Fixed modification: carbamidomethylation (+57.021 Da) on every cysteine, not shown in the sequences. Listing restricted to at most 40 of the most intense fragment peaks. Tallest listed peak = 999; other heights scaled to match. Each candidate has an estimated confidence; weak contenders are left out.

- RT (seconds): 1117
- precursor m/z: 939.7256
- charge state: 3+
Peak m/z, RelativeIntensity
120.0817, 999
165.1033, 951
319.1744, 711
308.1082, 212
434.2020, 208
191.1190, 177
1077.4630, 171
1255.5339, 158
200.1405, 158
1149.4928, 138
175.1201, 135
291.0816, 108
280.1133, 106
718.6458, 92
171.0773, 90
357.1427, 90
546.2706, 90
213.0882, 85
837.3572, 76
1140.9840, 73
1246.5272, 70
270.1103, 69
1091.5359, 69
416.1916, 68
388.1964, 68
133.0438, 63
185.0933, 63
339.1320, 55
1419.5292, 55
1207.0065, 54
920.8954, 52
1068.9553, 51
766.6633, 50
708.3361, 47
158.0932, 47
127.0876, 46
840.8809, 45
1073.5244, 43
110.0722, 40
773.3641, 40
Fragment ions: immonium H (110.0722), immonium F (120.0817), immonium C(cam) (133.0438), y1-NH3 (158.0932), y1 (175.1201), int. SP (185.0933), int. PD (213.0882), int. PDG (270.1103), a2 (280.1133), b2 (308.1082), y3 (319.1744), int. PDGS (357.1427), y4-H2O (416.1916), y4 (434.2020), y9^2+ (546.2706), y22^3+ (837.3572), y14^2+ (840.8809), y15^2+ (920.8954), y18-NH3^2+ (1068.9553), y9-H2O (1073.5244), y18^2+ (1077.4630), y9 (1091.5359), y20-NH3^2+ (1140.9840), y20^2+ (1149.4928), y21^2+ (1207.0065), y22-H2O^2+ (1246.5272), y22^2+ (1255.5339)
Rank 1: FCPDGSPSECHEHADCVLERDGSR [strong, 90%]
Mods: only the fixed ones
Formula: C112H169N37O43S3
Monoisotopic mass: 2816.1337 Da
Matched intensity: 67%
Backbone bonds with an ion: 10 of 23
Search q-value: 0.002
Protein match: Cartilage oligomeric matrix protein (COMP, P49747)
Location: 228-251
Species: Homo sapiens
Precursor neutral mass: 2816.155 Da
Order not shown by the fragments: F1-C2, G5-S6, P7-E9, H11-D15, C16-R20, G22-S23

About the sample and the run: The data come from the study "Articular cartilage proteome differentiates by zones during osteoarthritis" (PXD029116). The sample was prepared from Homo sapiens. Conditions of this sample: material: articular cartilage; extract: middle zone. The proteins were cleaved with trypsin. MS instrument: Q Exactive.